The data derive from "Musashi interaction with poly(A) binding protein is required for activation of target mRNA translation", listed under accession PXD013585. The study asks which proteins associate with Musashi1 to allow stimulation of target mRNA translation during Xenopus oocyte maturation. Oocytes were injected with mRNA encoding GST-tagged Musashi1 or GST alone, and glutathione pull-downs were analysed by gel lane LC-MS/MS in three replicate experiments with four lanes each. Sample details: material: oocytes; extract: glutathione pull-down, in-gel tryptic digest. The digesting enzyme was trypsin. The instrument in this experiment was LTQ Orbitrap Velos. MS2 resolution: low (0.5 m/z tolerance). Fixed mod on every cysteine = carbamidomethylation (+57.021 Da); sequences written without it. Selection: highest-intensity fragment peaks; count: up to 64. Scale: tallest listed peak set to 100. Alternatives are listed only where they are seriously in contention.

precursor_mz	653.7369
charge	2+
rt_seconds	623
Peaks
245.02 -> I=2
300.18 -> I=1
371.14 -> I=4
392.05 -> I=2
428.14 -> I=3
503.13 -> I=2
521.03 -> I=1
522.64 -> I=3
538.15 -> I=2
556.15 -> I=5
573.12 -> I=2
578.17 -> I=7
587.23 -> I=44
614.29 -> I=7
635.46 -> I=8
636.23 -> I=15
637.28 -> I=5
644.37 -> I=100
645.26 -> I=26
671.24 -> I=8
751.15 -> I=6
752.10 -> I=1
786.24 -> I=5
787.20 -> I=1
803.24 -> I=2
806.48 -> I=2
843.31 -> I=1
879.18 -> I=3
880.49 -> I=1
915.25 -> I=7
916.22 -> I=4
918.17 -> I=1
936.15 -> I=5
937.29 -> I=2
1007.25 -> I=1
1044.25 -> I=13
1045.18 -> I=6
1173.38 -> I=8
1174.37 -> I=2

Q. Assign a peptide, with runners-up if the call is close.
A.
- GQGGAGGADDEEED	firm

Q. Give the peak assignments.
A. [(392.05, "y3"), (636.23, "y5"), (751.15, "y6"), (879.18, "y8"), (936.15, "y9"), (371.14, "b5"), (428.14, "b6"), (556.15, "b8"), (671.24, "b9"), (786.24, "b10"), (915.25, "b11"), (1044.25, "b12"), (1173.38, "b13"), (538.15, "b8-H2O"), (644.37, "prec-H2O++"), (637.28, "y5 isotope"), (752.10, "y6 isotope"), (787.20, "b10 isotope"), (916.22, "b11 isotope"), (937.29, "y9 isotope"), (1045.18, "b12 isotope"), (1174.37, "b13 isotope")]